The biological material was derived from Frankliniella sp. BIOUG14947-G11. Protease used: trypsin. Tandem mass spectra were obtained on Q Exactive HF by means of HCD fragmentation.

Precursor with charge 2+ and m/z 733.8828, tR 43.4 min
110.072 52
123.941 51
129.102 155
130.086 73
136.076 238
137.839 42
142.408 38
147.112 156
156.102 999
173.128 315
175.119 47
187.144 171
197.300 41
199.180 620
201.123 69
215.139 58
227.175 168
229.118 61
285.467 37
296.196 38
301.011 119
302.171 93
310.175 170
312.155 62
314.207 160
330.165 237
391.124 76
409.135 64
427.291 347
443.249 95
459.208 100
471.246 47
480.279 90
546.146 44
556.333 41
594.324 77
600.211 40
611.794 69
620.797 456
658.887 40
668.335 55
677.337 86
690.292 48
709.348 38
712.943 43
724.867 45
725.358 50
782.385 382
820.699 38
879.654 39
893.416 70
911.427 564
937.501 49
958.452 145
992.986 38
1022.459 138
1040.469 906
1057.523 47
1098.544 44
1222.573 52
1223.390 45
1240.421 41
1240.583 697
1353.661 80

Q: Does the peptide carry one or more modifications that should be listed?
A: Yes, report lactylation on K3.

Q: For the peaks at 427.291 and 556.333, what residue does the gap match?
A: The interval measures 129.042 and matches glutamate (E), residue mass 129.043.

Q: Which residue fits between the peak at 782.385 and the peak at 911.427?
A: It works out to 129.042, which fits glutamate (E) (residue mass 129.043).

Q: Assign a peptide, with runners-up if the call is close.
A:
1. ILK[+72.0211]EEGMNGLYK (strong, 90%)

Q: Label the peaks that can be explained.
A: y1-H2O = 129.102, y1-NH3 = 130.086, immonium Y = 136.076, y1 = 147.112, a2 = 199.180, b2 = 227.175, int(K[+72.0211]E-CO) = 302.171, y2 = 310.175, int(K[+72.0211]E-H2O) = 312.155, int(LK[+72.0211]) = 314.207, int(K[+72.0211]E) = 330.165, b3 = 427.291, int(LK[+72.0211]E) = 443.249, int(K[+72.0211]EE) = 459.208, y4 = 480.279, b4 = 556.333, y5 = 594.324, y10-H2O(2+) = 611.794, y10(2+) = 620.797, y11-H2O(2+) = 668.335, y11(2+) = 677.337, y6 = 725.358, y7 = 782.385, y8-H2O = 893.416, y8 = 911.427, y9-H2O = 1022.459, y9 = 1040.469, y10-H2O = 1222.573, y10 = 1240.583, y11 = 1353.661

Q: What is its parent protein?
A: Phosphate carrier protein, mitochondrial (LOC113211872, A0A6J1SZC1, Frankliniella occidentalis), residues 201 to 212.